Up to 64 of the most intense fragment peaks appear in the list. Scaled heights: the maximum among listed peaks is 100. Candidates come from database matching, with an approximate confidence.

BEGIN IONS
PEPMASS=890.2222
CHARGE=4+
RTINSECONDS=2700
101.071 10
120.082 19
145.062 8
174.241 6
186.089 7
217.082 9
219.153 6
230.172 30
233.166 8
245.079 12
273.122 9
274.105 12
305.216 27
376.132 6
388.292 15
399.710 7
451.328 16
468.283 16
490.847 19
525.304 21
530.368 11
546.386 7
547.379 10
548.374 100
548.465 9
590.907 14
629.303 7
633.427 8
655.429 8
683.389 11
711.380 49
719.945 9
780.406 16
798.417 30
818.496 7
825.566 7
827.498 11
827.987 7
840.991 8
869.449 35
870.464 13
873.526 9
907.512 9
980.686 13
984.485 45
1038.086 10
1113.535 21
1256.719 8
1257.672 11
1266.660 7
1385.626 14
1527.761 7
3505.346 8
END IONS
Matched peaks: 451.328 = y1 | 548.374 = y2 | 980.686 = y3 | 490.847 = y3²⁺ | 547.379 = y4²⁺ | 590.907 = y5²⁺ | 655.429 = y6²⁺ | 719.945 = y7²⁺ | 827.498 = y9²⁺ | 907.512 = y10²⁺ | 468.283 = b1 | 525.304 = b2 | 711.380 = b3 | 798.417 = b4 | 869.449 = b5 | 984.485 = b6 | 1113.535 = b7 | 1385.626 = b10 | 530.368 = y2-H2O | 818.496 = y9-H2O²⁺ | 780.406 = b4-H2O | 683.389 = a3 | 145.062 = int SG | 186.089 = int GQ | 245.079 = int DE | 273.122 = int SGQ | 274.105 = int SAD | 376.132 = int C[Carbamidomethyl]SQ | 101.071 = imm. Q | 120.082 = imm. F | 305.216 = tag ion
Match: [TMTpro]-YGWSADESGQVFIC[Carbamidomethyl]SQEESIK[TMTpro]PK[TMTpro] [very high]
Formula: C140[13C]21H248N32[15N]6O49S; Calculated mass: 3556.8330 Da; Matched intensity: 74%; Bond coverage: 17 of 22; Protein: Eukaryotic translation initiation factor 3 subunit K (Eif3k, Q9DBZ5); Location: 177-199; Observed mass: 3556.860 Da; Order not fixed by the main ion series: S8-Q10, V11-I13, S15-Q16

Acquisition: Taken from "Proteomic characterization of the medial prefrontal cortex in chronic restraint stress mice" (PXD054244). The sample was taken from Mus musculus. Protease: trypsin. Spectra were acquired on Orbitrap Fusion Lumos.